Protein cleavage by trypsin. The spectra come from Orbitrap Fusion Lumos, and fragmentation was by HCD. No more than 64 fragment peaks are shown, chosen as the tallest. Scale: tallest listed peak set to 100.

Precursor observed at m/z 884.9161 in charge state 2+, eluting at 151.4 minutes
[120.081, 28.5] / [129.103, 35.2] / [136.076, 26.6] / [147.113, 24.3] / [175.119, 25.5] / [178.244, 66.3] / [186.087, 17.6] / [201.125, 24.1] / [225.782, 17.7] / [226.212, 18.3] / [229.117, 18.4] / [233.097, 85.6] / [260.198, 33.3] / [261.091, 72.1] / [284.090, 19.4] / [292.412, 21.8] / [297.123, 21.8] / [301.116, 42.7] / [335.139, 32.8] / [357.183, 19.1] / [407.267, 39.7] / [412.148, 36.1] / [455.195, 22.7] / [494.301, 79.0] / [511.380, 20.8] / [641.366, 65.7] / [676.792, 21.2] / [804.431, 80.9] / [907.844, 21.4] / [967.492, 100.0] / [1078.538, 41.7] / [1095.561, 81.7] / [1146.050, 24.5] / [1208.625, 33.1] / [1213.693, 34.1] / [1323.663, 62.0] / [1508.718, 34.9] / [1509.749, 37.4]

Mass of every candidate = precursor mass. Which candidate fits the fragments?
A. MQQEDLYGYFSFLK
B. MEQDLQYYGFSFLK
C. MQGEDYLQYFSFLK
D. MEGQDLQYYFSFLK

MEGQDLQYYFSFLK, option D.

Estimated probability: 99%
Labelled peaks: 147.113: y1; 260.198: y2; 407.267: y3; 494.301: y4; 641.366: y5; 804.431: y6; 967.492: y7; 1095.561: y8; 1208.625: y9; 1323.663: y10; 261.091: b2; 129.103: y1-H2O; 1078.538: y8-NH3; 233.097: a2; 186.087: int(GQ); 201.125: int(DL-CO); 229.117: int(DL); 301.116: int(GQD); 455.195: int(QYY); 120.081: F immonium; 136.076: Y immonium